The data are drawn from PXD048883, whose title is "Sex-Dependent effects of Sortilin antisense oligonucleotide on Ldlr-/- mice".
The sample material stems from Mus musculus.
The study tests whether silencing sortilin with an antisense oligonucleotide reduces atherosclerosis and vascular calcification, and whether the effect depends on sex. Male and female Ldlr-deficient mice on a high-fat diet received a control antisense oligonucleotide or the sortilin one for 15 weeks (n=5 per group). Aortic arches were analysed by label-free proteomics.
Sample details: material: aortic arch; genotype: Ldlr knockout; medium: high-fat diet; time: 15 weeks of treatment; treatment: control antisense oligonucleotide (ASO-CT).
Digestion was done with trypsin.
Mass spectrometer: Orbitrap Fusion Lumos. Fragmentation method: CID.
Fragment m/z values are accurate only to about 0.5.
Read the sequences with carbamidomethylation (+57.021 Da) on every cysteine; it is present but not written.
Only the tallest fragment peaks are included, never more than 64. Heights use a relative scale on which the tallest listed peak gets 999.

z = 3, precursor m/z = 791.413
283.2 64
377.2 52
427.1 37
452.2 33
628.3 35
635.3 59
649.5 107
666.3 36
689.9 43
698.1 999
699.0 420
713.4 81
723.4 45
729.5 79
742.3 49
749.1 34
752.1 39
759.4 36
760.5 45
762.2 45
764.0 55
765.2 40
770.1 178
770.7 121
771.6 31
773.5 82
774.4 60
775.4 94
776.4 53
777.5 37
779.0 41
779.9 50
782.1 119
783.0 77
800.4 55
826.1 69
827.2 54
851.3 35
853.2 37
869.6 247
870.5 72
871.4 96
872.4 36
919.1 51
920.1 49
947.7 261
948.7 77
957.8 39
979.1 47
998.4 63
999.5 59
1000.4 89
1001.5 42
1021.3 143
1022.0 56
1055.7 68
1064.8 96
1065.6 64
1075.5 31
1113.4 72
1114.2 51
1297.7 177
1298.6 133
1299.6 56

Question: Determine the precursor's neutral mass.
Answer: In daltons, 2371.217, from (m/z − 1.00728) × 3.

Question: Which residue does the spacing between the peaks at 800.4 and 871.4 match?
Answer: gap=71.0; residue=alanine (A); residue mass=71.0

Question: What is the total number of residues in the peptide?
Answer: 24 residues.

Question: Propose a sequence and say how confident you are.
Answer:
1. M(+15.99)PSFGVSAPGKPSLEASLEVGAPK, almost certain, 99%

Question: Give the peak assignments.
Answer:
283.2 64 unassigned
377.2 52 unassigned
427.1 37 unassigned
452.2 33 unassigned
628.3 35 unassigned
635.3 59 b6
649.5 107 y13 2+
666.3 36 unassigned
689.9 43 unassigned
698.1 999 unassigned
699.0 420 unassigned
713.4 81 y7
723.4 45 unassigned
729.5 79 unassigned
742.3 49 unassigned
749.1 34 unassigned
752.1 39 unassigned
759.4 36 unassigned
760.5 45 unassigned
762.2 45 unassigned
764.0 55 unassigned
765.2 40 unassigned
770.1 178 unassigned
770.7 121 unassigned
771.6 31 unassigned
773.5 82 unassigned
774.4 60 unassigned
775.4 94 b8-H2O
776.4 53 b8-H2O iso1
777.5 37 unassigned
779.0 41 unassigned
779.9 50 unassigned
782.1 119 unassigned
783.0 77 unassigned
800.4 55 y8
826.1 69 y17 2+
827.2 54 unassigned
851.3 35 unassigned
853.2 37 unassigned
869.6 247 y18 2+
870.5 72 unassigned
871.4 96 y9
872.4 36 unassigned
919.1 51 y19 2+
920.1 49 unassigned
947.7 261 y20 2+
948.7 77 unassigned
957.8 39 unassigned
979.1 47 unassigned
998.4 63 unassigned
999.5 59 unassigned
1000.4 89 y10
1001.5 42 y10 iso1
1021.3 143 y21 2+
1022.0 56 unassigned
1055.7 68 unassigned
1064.8 96 y22 2+ or b22 2+
1065.6 64 unassigned
1075.5 31 b11
1113.4 72 unassigned
1114.2 51 unassigned
1297.7 177 y13
1298.6 133 y13 iso1
1299.6 56 unassigned